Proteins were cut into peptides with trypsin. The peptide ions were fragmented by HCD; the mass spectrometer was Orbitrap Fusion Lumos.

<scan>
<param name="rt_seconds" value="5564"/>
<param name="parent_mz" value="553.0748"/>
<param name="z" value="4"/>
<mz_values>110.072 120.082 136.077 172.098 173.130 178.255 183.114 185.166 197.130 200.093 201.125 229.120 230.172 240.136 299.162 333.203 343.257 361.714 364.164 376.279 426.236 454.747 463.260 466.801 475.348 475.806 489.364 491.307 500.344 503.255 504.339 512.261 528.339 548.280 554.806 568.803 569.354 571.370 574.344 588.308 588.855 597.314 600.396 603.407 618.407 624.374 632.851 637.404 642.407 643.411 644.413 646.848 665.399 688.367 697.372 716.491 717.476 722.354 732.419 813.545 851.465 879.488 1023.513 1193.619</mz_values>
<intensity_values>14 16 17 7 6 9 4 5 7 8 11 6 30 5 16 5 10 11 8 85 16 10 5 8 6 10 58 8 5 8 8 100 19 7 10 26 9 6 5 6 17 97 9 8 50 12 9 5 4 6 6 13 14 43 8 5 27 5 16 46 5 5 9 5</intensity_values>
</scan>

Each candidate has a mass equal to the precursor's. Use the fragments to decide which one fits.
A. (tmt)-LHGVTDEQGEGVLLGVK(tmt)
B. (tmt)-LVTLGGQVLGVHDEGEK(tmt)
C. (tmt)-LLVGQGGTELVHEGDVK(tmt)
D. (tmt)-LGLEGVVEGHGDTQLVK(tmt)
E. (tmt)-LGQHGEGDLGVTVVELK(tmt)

The answer is (tmt)-LGQHGEGDLGVTVVELK(tmt), option E. Matches among the b and y ions: 3 for A, 2 for B, 3 for C, 5 for D and 19 for E.

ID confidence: secure
Peak annotations: 376.28 y1; 489.36 y2; 618.41 y3; 717.48 y4; 343.26 b1; 528.34 b3; 665.40 b4; 333.20 b4^2; 361.71 b5^2; 851.47 b6; 426.24 b6^2; 454.75 b7^2; 1023.51 b8; 512.26 b8^2; 568.80 b9^2; 1193.62 b10; 597.31 b10^2; 646.85 b11^2; 697.37 b12^2; 600.40 y3-H2O; 503.26 b8-H2O^2; 588.31 b10-H2O^2; 688.37 b12-H2O^2; 500.34 a3; 637.40 a4; 173.13 internal-VT-CO; 183.11 internal-VT-H2O; 201.13 internal-VT; 229.12 internal-DL; 110.07 Imm-H; 230.17 cleaved tag